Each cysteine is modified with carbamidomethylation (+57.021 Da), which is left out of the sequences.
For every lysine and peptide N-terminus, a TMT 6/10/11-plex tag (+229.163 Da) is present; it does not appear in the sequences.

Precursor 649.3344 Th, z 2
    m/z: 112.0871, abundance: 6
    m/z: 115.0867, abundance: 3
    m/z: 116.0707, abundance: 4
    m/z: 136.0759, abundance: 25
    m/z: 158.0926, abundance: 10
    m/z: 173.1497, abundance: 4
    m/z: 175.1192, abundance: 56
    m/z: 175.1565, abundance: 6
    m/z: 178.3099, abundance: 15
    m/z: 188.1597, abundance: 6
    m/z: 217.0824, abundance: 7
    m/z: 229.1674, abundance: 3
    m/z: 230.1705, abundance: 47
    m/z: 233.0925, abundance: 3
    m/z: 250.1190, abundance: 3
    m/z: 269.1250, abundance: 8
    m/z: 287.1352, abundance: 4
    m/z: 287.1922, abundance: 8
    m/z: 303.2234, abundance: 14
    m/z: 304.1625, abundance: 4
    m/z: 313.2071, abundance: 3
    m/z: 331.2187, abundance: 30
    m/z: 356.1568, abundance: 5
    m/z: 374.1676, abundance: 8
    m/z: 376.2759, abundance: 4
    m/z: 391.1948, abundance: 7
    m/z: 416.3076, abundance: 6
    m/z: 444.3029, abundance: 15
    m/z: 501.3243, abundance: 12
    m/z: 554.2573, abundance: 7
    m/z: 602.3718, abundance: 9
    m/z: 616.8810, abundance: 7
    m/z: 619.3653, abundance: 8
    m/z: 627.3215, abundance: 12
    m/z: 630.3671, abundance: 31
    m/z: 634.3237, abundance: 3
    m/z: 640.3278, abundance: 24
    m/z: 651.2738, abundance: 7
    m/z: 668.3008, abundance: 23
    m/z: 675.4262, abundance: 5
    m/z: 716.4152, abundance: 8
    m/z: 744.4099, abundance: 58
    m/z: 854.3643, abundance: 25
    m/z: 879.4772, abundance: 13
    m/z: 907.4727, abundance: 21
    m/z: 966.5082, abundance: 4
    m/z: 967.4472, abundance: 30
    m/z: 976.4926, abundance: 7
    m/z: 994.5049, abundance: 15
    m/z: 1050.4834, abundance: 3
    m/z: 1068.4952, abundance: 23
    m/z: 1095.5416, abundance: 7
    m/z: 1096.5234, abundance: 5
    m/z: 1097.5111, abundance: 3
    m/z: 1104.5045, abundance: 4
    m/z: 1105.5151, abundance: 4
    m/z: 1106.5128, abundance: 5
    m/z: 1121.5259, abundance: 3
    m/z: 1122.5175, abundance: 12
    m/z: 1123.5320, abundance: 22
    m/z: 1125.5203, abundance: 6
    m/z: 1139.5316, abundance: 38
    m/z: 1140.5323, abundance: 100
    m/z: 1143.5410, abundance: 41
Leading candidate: TLGENYSER (near certain)
PTMs: only the fixed ones; Elemental formula: C52[13C]4H89N14[15N]O20; Calculated monoisotopic mass: 1296.6513 Da; Bond coverage: 8 of 8; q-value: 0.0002; Neutral mass: 1296.654 Da; Order taken from the database: none
Fragment ions: b5+ = 744.4099; y1+ = 175.1192; whole tag = 230.1705; b4+ = 630.3671; b1+ = 331.2187; y8+ = 967.4472; y7+ = 854.3643; immonium Y = 136.0759; prec-H2O++ = 640.3278; y5+ = 668.3008; b6+ = 907.4727; b7+ = 994.5049; b2+ = 444.3029; a1+ = 303.2234; a6+ = 879.4772; b3+ = 501.3243; y1-NH3+ = 158.0926; a4+ = 602.3718; y3-NH3+ = 374.1676; a5+ = 716.4152; y5-NH3+ = 651.2738; b7-H2O+ = 976.4926; y4+ = 554.2573; int. SE = 217.0824; y3+ = 391.1948; a2+ = 416.3076; immonium R-NH3 = 112.0871; b8-NH3+ = 1106.5128; y2-NH3+ = 287.1352; y2+ = 304.1625; a7+ = 966.5082

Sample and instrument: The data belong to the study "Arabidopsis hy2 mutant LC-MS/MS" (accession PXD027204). This sample is of Arabidopsis thaliana origin. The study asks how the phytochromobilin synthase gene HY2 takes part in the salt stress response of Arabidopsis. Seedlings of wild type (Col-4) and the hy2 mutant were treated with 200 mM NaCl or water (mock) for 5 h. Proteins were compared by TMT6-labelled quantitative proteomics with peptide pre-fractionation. Conditions of this sample: strain: Col-4; material: seedlings; genotype: wild type; medium: half-strength Murashige and Skoog, 1% sucrose, agar; fraction: 5. Protease: trypsin. The mass spectrometer used was Orbitrap Fusion Lumos, with HCD as the fragmentation method.